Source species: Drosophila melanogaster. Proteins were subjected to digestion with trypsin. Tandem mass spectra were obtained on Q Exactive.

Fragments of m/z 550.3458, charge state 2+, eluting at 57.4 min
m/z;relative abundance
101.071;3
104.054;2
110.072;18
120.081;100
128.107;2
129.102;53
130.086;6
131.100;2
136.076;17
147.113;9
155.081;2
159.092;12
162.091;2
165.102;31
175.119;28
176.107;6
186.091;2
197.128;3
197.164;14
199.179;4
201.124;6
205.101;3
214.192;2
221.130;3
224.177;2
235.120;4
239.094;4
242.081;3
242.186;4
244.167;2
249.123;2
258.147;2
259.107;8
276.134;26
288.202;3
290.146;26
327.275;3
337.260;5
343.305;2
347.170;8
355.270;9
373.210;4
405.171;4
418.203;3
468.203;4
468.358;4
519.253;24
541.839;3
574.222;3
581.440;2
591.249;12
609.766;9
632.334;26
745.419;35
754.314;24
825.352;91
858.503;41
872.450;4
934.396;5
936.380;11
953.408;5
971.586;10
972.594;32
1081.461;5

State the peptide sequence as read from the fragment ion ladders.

Since the precursor at m/z 550.3458 has charge 2+, its neutral mass is 1098.677 Da.

The y series goes from the C-terminus, and its starting value is water plus a proton (19.018):
y1 175.119: +156.101 = R
y ion 418.203: +243.084 = a mass that would fit D + Q, or E + N, or G + W
y ion 519.253: +101.050 = T
y ion 632.334: +113.081 = L/I
y ion 745.419: +113.085 = L/I
y ion 858.503: +113.084 = L/I
y ion 971.586: +113.083 = L/I
How far from the last y ion to MH+? 128.10 = K

We read the b series from the N-terminus, starting from a proton (1.007):
b2 242.186: +241.179 = a mass that would fit K + L/I
b3 355.270: +113.084 = L/I
b4 468.358: +113.088 = L/I
b5 581.440: +113.082 = L/I

Together the steps give KLLLLT[gap 243.084]R, with each open stretch written as its mass. Leu and Ile weigh the same, so both are written L.

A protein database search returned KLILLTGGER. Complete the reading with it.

243.084 Da is GGE, whose residues add up to 243.086.
The peptide's calculated mass is 1098.676 Da.

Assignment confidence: 99%
Fragment assignments: 175.119 y1+; 214.192 a2+; 224.177 b2-H2O+; 242.186 b2+; 327.275 a3+; 337.260 b3-H2O+; 355.270 b3+; 373.210 y7++; 418.203 y4+; 468.358 b4+; 519.253 y5+; 581.440 b5+; 632.334 y6+; 745.419 y7+; 858.503 y8+; 971.586 y9+
Further peaks fit a co-eluting peptide: FQAYWDDR (2+, m/z 550.74): 276.134 b2+; 290.146 y2+; 347.170 b3+; 405.171 y3+; 591.249 y4+; 754.314 y5+; 825.352 y6+; 953.408 y7+